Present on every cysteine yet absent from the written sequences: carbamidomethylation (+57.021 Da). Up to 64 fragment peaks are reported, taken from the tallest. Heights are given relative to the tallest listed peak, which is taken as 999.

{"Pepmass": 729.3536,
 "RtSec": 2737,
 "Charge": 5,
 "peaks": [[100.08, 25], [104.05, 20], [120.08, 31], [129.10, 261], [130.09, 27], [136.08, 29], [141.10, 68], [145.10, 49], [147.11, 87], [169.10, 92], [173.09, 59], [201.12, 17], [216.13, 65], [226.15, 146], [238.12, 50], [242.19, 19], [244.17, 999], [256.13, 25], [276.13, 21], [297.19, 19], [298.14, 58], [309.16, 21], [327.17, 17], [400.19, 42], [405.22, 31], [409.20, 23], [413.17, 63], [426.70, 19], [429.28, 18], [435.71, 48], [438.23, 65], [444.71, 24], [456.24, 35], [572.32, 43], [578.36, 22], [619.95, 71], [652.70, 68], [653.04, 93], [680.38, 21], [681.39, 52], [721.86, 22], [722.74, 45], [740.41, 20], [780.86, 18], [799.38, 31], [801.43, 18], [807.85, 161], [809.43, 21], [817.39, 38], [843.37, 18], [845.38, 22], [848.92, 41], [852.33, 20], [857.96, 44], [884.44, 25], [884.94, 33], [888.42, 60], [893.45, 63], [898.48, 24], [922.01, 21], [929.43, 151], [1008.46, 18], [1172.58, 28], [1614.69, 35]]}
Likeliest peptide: ATSKPMGGSAPAKFQPASAPAEDCISSSTEPKPDPK, highly likely, 90%
Monoisotopic mass: 3641.7342 Da
Precursor mass error: -0.7 ppm
Share of listed intensity explained: 80%
Bonds covered: 12 of 35
Source protein: Cytoskeleton-associated protein 5 (CKAP5, Q14008)
Location: 1090-1125
Measured neutral mass: 3641.732 Da
Order not shown by the fragments: A1-T2, S3-S9, P11-A17, S18-A19, P20-A21, D23-I25, S26-E30, P31-K32, P33-D34
Peak identities: y1 +K = 147.11 | y2 +P = 244.17 | y4 +PD = 456.24 | y6 +PK = 681.39 | y11 = 1172.58 | y14++ +DCI = 780.86 | y15++ +E = 845.38 | y17++ +PA = 929.43 | y17+++ = 619.95 | y19++ +SA = 1008.46 | b2 +AT = 173.09 | b9 = 817.39 | b9++ = 409.20 | b10 +A = 888.42 | b10++ = 444.71 | b19++ = 893.45 | y1-H2O = 129.10 | y1-NH3 = 130.09 | y2-H2O = 226.15 | y4-H2O = 438.23 | b9-H2O = 799.38 | b9-H2O++ = 400.19 | b10-H2O++ = 435.71 | b15-NH3++ = 721.86 | b18-H2O++ = 848.92 | b19-H2O++ = 884.44 | b19-NH3++ = 884.94 | a2 = 145.10 | internal AP-CO = 141.10 | internal AP = 169.10 | internal IS = 201.12 | internal SK = 216.13 | internal SAP-H2O = 238.12 | internal SAP = 256.13 | internal FQ = 276.13 | internal PAK = 297.19 | internal PAE = 298.14 | internal SAPA = 327.17 | internal PAED = 413.17 | internal PAKFQ = 572.32 | immonium M = 104.05 | immonium F = 120.08

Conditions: Organism of origin: Homo sapiens. Sample details: method: strong cation exchange fractionation; extract: strong cation exchange peptide fraction; fraction: SCX fraction 5. The proteins underwent trypsin digestion. Peptides were fragmented with HCD.